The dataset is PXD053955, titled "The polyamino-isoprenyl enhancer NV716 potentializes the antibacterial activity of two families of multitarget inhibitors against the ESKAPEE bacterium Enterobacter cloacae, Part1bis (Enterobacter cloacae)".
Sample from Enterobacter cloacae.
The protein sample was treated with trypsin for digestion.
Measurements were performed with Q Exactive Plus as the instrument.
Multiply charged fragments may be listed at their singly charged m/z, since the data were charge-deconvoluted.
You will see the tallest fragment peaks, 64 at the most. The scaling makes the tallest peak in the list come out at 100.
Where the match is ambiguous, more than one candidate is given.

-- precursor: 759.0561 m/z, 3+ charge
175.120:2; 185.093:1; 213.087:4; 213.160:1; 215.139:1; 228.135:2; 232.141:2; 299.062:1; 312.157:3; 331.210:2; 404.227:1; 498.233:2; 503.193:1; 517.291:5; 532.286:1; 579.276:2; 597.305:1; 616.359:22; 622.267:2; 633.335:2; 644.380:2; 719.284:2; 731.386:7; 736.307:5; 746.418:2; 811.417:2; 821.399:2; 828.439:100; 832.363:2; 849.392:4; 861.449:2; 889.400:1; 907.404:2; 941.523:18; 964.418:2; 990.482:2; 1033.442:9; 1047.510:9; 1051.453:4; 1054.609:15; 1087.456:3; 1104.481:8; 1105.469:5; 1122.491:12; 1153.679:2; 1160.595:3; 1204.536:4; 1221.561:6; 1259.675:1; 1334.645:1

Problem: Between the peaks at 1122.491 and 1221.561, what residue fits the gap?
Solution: The two peaks differ by 99.070; this matches valine (V), residue mass 99.068.

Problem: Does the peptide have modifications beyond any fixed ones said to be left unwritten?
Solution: Yes, list carbamidomethylation on C5.

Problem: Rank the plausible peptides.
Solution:
1. INSFC[Carbamidomethyl]NIDSAVLLPDVWVGR - 99%

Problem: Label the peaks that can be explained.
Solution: {"175.120": "y1+", "185.093": "int(PD-CO)", "213.087": "int(PD)", "213.160": "int(VL)", "228.135": "b2+", "232.141": "y2+", "312.157": "int(PDV)", "331.210": "y3+", "498.233": "int(PDVW)", "503.193": "int(C[Carbamidomethyl]NID)", "517.291": "y4+", "597.305": "int(PDVWV)", "616.359": "y5+", "622.267": "b5+", "719.284": "b6-NH3+", "731.386": "y6+", "736.307": "b6+", "811.417": "y7-NH3+", "821.399": "a7+", "828.439": "y7+", "832.363": "b7-NH3+", "849.392": "b7+", "941.523": "y8+", "964.418": "b8+", "1033.442": "b9-H2O+", "1051.453": "b9+", "1054.609": "y9+", "1104.481": "b10-H2O+", "1105.469": "b10-NH3+", "1122.491": "b10+", "1153.679": "y10+", "1204.536": "b11-NH3+", "1221.561": "b11+", "1334.645": "b12+"}

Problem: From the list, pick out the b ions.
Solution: b2, b5, b6, b7, b8, b9, b10, b11 and b12.

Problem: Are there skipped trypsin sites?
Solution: It has none.

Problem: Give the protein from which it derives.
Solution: Glucose-1-phosphate adenylyltransferase (glgC, A0A7H8UC08), residues 356 to 375 (other genes whose proteins hold it: 1).

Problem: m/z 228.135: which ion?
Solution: m/z 228.135 is b2+: the first 2 residues (IN), charge 1+.